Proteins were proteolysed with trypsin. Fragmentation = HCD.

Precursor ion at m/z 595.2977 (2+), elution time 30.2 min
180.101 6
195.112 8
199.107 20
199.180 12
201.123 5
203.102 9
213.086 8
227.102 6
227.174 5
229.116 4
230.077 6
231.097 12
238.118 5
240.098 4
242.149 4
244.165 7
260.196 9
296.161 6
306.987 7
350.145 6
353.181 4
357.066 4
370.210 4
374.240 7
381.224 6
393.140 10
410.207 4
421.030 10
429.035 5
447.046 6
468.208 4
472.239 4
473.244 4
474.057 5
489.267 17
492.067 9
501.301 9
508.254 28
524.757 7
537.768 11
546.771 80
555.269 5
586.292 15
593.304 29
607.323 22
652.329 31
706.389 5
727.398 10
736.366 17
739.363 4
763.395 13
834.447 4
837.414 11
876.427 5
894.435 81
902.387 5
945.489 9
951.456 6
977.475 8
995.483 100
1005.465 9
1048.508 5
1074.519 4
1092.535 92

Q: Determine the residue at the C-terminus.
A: Residue: arginine (R).

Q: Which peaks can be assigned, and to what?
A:
y4 508.254
y5 607.323
y6 736.366
y7 837.414
y8 894.435
y9 995.483
y10 1092.535
y10^2 546.771
b2 195.112
b3 296.161
b4 353.181
b8 739.363
b9 902.387
y7-18^2 410.207
y8-18 876.427
y9-18 977.475
y10-18 1074.519
y10-18^2 537.768
p-18^2 586.292
internal-PT 199.107
internal-EV-28 201.123
internal-TE-28 203.102
internal-TE-18 213.086
internal-EV 229.116
internal-TE 231.097

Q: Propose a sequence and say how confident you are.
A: PPTGTEVGM[Dioxidation]IR [90%]

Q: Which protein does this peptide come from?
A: Elongation factor 4 (lepA, Q8KCH0), residues 2 to 12.

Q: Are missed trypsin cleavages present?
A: None.